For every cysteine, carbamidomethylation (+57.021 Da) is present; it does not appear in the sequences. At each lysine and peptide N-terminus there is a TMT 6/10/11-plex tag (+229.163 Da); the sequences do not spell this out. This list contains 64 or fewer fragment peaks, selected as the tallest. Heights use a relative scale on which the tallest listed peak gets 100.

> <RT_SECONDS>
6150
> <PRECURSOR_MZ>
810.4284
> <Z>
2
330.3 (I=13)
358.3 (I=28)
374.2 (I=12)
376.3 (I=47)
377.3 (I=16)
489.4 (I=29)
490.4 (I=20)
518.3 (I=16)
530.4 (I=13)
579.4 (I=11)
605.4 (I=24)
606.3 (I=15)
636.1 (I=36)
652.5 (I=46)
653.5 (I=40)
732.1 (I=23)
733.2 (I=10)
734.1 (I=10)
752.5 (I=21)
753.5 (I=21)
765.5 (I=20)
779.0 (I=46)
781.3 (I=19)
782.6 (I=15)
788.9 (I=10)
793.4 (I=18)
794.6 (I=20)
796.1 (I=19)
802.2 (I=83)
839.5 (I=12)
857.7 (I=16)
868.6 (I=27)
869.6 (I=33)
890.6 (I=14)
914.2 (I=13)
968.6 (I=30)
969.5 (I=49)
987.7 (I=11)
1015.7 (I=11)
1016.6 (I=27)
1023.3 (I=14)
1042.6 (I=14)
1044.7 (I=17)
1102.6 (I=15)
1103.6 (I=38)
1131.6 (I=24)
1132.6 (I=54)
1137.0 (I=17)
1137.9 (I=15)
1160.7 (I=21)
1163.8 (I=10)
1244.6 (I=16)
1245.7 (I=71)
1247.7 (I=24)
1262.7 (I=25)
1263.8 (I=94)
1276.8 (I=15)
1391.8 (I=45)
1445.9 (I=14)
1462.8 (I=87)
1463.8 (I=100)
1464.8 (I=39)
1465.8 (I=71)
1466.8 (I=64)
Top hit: QCSFSEYLK
Estimated probability: 0.99
Elemental formula: C67[13C]8H116N14[15N]2O21S
Calculated monoisotopic mass: 1618.8431 Da
Mass error: -0.5 ppm
Precursor neutral mass: 1618.842 Da
Peak identities: 330.3 [a_1] | 358.3 [b_1] | 376.3 [y_1] | 377.3 [y_1 isotope] | 489.4 [y_2] | 518.3 [b_2] | 605.4 [b_3] | 652.5 [y_3] | 752.5 [b_4] | 839.5 [b_5] | 868.6 [y_5] | 968.6 [b_6] | 1015.7 [y_6] | 1102.6 [y_7] | 1131.6 [b_7] | 1244.6 [b_8] | 1245.7 [y_8-NH3] | 1262.7 [y_8]

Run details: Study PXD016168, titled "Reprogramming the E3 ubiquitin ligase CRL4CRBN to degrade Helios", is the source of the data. The analysed material came from Homo sapiens. Conditions of this sample: run type: fraction series; strain: Jurkat; material: cells; health: T-cell acute lymphoblastic leukemia cell line; time: 4 hours; tmt channels: vehicle (DMSO) x3, ALV1 1 µM, ALV2 1 µM; fraction: 15. Digestion: trypsin. Acquisition: CID on Orbitrap Fusion Lumos. Fragments were measured at unit resolution, so match them within 0.5 m/z.